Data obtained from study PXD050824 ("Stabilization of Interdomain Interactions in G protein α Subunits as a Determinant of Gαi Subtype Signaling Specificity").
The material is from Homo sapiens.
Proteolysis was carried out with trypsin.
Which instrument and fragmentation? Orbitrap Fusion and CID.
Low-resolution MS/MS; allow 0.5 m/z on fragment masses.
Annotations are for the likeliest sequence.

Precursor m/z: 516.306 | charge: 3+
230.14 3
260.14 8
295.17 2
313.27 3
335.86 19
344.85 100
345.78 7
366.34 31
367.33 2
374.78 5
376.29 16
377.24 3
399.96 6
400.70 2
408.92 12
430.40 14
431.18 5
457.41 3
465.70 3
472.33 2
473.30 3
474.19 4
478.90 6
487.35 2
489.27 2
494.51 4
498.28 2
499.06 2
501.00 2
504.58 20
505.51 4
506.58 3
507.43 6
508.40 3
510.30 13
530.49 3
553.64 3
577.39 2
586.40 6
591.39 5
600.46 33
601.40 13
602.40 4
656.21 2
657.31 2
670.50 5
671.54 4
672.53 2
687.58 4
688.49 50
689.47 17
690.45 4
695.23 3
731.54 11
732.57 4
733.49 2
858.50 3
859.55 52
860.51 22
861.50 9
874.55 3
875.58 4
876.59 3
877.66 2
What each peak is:
y1: 376.29
y2: 504.58
y3: 591.39
y4: 688.49
y4^2: 344.85
y5^2: 408.92
b4: 600.46
b5: 731.54
b5^2: 366.34
b6: 859.55
b6^2: 430.40
b9^2: 586.40
y4-H2O: 670.50
p-H2O^3: 510.30
y1 iso1: 377.24
y2 iso1: 505.51
b4 iso1: 601.40
y4 iso1: 689.47
b5 iso1: 732.57
b6 iso1: 860.51
Possible peptides:
#1 [TMT6plex]-VSALMQPSQK[TMT6plex] (99%)
Modified residues: a TMT 6/10/11-plex tag on the N-terminus and a TMT 6/10/11-plex tag on K10; Elemental formula: C62[13C]8H121N15[15N]2O19S; Calculated mass: 1545.8954 Da; Intensity explained: 72%; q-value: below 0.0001; Organism: Homo sapiens